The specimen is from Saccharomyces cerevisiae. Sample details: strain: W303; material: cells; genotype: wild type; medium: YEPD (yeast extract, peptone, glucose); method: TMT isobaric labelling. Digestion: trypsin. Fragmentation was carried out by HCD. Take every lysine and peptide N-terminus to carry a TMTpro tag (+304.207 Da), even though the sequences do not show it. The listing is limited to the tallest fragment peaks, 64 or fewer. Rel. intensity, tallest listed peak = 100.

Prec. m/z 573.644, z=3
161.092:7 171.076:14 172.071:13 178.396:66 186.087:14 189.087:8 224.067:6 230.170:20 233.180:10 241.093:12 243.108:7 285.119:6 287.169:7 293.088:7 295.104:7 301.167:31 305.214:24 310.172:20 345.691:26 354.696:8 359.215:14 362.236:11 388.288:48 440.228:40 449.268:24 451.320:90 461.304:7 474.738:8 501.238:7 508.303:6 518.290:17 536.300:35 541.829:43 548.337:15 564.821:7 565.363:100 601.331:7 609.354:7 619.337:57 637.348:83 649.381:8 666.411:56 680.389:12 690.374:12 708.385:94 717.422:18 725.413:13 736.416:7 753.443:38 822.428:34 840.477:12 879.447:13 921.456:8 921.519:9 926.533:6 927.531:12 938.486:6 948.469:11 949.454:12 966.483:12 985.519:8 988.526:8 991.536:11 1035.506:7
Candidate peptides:
1. GSSTANGSSTNK [firm, 99%]
Mods: only the fixed ones | Elemental formula: C57[13C]14H121N17[15N]4O27 | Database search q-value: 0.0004 | Species: Saccharomyces cerevisiae | Neutral mass: 1717.910 Da | Order not shown by the fragments: none
Explained peaks:
| m/z | ion |
|---|---|
| 161.092 | int ST-CO |
| 171.076 | int ST-H2O |
| 172.071 | int NG |
| 186.087 | int AN |
| 189.087 | int ST |
| 243.108 | int ANG |
| 305.214 | tag ion |
| 362.236 | b1 |
| 449.268 | b2 |
| 451.320 | y1 |
| 508.303 | a3 |
| 518.290 | b3-H2O |
| 536.300 | b3 |
| 548.337 | y2-NH3 |
| 565.363 | y2 |
| 609.354 | a4 |
| 619.337 | b4-H2O |
| 637.348 | b4 |
| 649.381 | y3-NH3 |
| 666.411 | y3 |
| 680.389 | a5 |
| 690.374 | b5-H2O |
| 708.385 | b5 |
| 736.416 | y4-NH3 |
| 753.443 | y4 |
| 822.428 | b6 |
| 840.477 | y5 |
| 879.447 | b7 |
| 938.486 | a8 |
| 948.469 | b8-H2O |
| 949.454 | b8-NH3 |
| 966.483 | b8 |
| 1035.506 | b9-H2O |